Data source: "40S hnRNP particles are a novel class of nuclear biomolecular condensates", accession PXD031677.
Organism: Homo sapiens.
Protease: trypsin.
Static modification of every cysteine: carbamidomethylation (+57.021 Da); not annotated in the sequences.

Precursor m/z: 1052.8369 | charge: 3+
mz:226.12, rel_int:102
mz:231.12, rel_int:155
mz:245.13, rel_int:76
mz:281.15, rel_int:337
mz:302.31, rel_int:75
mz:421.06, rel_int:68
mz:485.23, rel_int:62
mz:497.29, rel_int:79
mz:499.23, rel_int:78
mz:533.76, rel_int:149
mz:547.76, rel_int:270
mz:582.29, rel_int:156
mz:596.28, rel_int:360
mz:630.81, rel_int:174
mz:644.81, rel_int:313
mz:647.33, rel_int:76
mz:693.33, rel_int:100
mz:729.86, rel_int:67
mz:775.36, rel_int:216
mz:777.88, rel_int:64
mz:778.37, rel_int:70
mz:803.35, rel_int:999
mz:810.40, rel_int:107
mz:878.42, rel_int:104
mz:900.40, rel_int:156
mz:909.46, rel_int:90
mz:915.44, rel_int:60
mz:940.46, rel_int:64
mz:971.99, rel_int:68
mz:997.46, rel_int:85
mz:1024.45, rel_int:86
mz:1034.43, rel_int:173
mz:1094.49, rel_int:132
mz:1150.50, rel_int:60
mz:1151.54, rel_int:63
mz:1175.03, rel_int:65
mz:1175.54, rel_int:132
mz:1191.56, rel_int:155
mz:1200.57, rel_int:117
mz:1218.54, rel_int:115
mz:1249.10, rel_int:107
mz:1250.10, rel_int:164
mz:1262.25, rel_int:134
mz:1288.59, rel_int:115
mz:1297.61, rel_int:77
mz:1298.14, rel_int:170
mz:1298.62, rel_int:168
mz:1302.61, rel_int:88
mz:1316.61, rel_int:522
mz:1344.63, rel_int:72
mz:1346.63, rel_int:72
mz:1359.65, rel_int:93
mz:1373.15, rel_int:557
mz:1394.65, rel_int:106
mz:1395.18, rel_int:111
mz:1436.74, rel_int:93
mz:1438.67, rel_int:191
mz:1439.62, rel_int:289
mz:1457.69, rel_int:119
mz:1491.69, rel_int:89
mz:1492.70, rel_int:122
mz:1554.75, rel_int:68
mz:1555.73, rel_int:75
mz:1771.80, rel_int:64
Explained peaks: y(2) +VY at 281.15; y(16) at 1771.80; b(7) at 803.35; b(8) +P at 900.40; b(9) +P at 997.46; b(9)^2+ at 499.23; b(10) +P at 1094.49; b(10)^2+ at 547.76; b(11) +P at 1191.56; b(11)^2+ at 596.28; b(12) +P at 1288.59; b(12)^2+ at 644.81; b(13)^2+ +P at 693.33; b(22)^2+ at 1175.03; b(23)^2+ +S at 1218.54; b(25)^2+ +PV at 1316.61; b(26)^2+ +L at 1373.15; b(27)^2+ +M at 1438.67; PQ internal at 226.12; MV internal at 231.12; LM internal at 245.13; b(22)^2+ 13C at 1175.54
Likeliest peptide: YGPQYGHPPPPPPPPEYGPHADSPVLMVY
ID confidence: 90%
Other contenders: none close
Formula: C150H206N34O40S; Calculated mass: 3155.4851 Da; Precursor mass error: +1.2 ppm; Intensity explained: 53%; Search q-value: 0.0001; Species: Homo sapiens; Precursor neutral mass: 3155.489 Da; Peptide ends: one end was not made by the enzyme